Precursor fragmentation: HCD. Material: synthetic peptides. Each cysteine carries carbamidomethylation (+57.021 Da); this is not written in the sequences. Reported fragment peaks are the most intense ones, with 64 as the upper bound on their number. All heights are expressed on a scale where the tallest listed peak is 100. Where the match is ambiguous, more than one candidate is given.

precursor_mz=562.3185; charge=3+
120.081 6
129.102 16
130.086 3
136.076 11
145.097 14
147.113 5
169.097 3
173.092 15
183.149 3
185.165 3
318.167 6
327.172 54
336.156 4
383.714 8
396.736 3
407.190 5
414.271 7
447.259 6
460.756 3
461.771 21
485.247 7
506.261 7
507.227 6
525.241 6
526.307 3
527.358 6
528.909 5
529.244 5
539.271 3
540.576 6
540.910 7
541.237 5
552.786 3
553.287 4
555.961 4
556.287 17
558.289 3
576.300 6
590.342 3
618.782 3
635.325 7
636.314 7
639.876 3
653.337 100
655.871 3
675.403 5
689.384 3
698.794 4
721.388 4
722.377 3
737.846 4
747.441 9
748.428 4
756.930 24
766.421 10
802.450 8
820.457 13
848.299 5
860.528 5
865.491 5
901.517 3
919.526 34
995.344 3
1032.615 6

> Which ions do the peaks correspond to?
147.113 = y1, 485.247 = y4, 556.287 = y5, 653.337 = y6, 327.172 = y6++, 766.421 = y7, 383.714 = y7++, 865.491 = y8, 590.342 = y11++, 639.876 = y12++, 675.403 = y13++, 756.930 = y14++, 173.092 = b2, 336.156 = b3, 407.190 = b4, 506.261 = b5, 721.388 = b7, 820.457 = b8, 919.526 = b9, 1032.615 = b10, 129.102 = y1-H2O, 130.086 = y1-NH3, 635.325 = y6-H2O, 636.314 = y6-NH3, 318.167 = y6-H2O++, 802.450 = b8-H2O, 901.517 = b9-H2O, 145.097 = a2, 169.097 = int(PA), 414.271 = int(VKSV), 507.227 = int(PASNH), 136.076 = Y immonium

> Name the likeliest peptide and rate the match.
TAYAVKSVVLPASNHK [99%]

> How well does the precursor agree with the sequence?
The calculated m/z comes out at 562.3175, for an error of +1.7 ppm.

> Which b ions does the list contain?
b2, b3, b4, b5, b7, b8, b9 and b10.